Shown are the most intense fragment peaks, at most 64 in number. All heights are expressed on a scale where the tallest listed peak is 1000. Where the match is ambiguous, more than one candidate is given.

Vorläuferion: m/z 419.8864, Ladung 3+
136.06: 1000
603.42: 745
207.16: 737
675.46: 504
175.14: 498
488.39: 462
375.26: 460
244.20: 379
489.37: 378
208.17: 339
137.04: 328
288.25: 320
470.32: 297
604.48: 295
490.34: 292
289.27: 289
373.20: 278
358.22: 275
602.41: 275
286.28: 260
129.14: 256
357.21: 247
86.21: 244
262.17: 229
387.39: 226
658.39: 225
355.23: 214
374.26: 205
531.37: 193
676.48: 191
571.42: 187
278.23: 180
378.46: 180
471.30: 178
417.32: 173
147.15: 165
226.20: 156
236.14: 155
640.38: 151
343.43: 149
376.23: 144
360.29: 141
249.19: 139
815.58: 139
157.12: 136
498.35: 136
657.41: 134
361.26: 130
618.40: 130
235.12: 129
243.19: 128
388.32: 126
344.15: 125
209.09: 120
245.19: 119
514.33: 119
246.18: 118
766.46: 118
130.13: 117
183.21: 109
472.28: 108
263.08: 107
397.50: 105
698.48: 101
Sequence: DKEPIGSNEIR (confidence 0.99)
PTMs: none; Formula: C52H88N16O20; Monoisotopic mass: 1256.6361 Da; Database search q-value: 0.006; Protein match: Alba 1 (TGME49_221380, S8GTT2); Location: 10-20; Neutral mass: 1256.637 Da; Order not fixed by the main ion series: D1-K2
Ions assigned:
| m/z | ion |
|---|---|
| 675.46 | y6+ |
| 175.14 | y1+ |
| 244.20 | b2+ |
| 288.25 | y2+ |
| 470.32 | b4+ |
| 373.20 | b3+ |
| 86.21 | imm(L/I) |
| 355.23 | b3-H2O+ or b7-H2O++ |
| 531.37 | y4+ |
| 676.48 | y6+ isotope |
| 417.32 | y3+ |
| 226.20 | b2-H2O+ |
| 640.38 | b6+ |
| 157.12 | y1-H2O+ |
| 618.40 | y5+ |
| 514.33 | y4-NH3+ |

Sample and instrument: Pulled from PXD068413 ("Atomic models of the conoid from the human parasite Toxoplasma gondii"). Taxonomy: Toxoplasma gondii. The enzyme used for digestion was trypsin. Note that the instrument was Orbitrap Eclipse. The fragment scans are low resolution (about ±0.5 m/z).